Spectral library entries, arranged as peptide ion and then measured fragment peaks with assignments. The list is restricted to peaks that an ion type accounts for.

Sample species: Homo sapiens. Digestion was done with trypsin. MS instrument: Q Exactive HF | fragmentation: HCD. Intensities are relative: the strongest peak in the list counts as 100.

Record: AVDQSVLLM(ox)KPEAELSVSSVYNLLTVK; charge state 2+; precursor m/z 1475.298
129.103 39 y1-H2O
136.076 15 imm Y
147.113 24 y1
171.113 13 b2
244.094 21 DQ internal
246.182 21 y2
261.127 16 LM(ox) internal
276.138 34 M(ox)K internal
278.115 17 YN internal
343.162 12 VDQ internal
347.230 53 y3
391.197 17 YNL internal
414.199 17 b4
430.197 15 VDQS internal
460.314 46 y4
483.223 25 b5-H2O
501.230 37 b5
502.308 12 LLM(ox)K internal
540.265 14 PEAEL internal
573.398 26 y5
582.290 46 b6-H2O
600.300 46 b6
687.444 25 y6
695.373 22 b7-H2O
696.360 19 b7-NH3
713.384 55 b7
808.453 21 b8-H2O
809.445 16 b8-NH3
826.465 37 b8
850.509 46 y7
949.558 16 y8
973.490 13 b9
1036.604 15 y9
1037.596 19 b10-CH4SO
1123.635 40 y10
1222.700 12 y11
1309.740 23 y12
1422.802 18 y13
1622.900 20 y15
1849.010 100 y17
1977.077 21 y18
ID confidence: 0.99

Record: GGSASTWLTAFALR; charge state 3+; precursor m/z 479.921
120.081 100 imm F
131.081 10 SA-CO internal
145.098 12 TA-CO internal
157.134 10 AL-CO internal
158.092 16 y1-NH3
159.077 11 SA internal
159.092 69 imm W
173.092 8 TA internal
175.119 53 y1
184.072 27 b3-H2O
185.129 6 AL internal
191.119 20 AF-CO internal
202.082 12 b3
215.139 6 LT internal
219.113 16 AF internal
255.109 11 b4-H2O
271.176 20 y2-NH3
288.133 10 TW internal
288.204 16 y2
290.151 7 AFA internal
342.214 11 y3-NH3
359.240 39 y3
506.309 79 y4
577.346 63 y5
629.266 10 b7-H2O
678.394 98 y6
773.469 19 y7-H2O
791.475 25 y7
959.542 10 y8-H2O
977.552 6 y8
ID confidence: 0.99

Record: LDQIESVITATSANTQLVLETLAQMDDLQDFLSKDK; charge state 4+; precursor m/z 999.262
129.102 10 y1-H2O
145.097 11 TA-CO internal
173.092 19 TA internal
185.164 11 VI-CO internal
187.143 11 IT-CO internal
197.129 25 IT-H2O internal
201.123 14 a2
213.160 16 VI internal
214.156 11 QI-CO internal
215.138 17 IT internal
216.098 11 NT internal
229.118 30 b2
230.113 14 TQ internal
242.149 15 QI internal
243.134 21 IE internal
244.093 28 DQ internal
262.140 16 y2
298.138 13 ESV-H2O internal
316.148 10 ESV internal
329.182 10 a3
343.198 10 TQL internal
357.177 100 b3
390.233 10 y3
442.265 14 a4
457.241 10 NTQL internal
470.263 20 b4
477.266 41 y4
486.218 16 DQIE internal
590.350 22 y5
599.301 15 b5
737.418 37 y6
767.397 31 b7-H2O
785.405 23 b7
852.439 25 y7
880.478 10 b8-H2O
898.485 13 b8
980.498 14 y8
981.517 12 b9-H2O
1055.524 9 y18²⁺
1093.587 24 y9
1105.056 11 y19²⁺
1208.612 25 y10
1323.644 28 y11
1454.682 34 y12
1565.721 17 y13-NH3
1582.751 21 y13
1653.770 32 y14
1867.901 13 y16
ID confidence: 0.99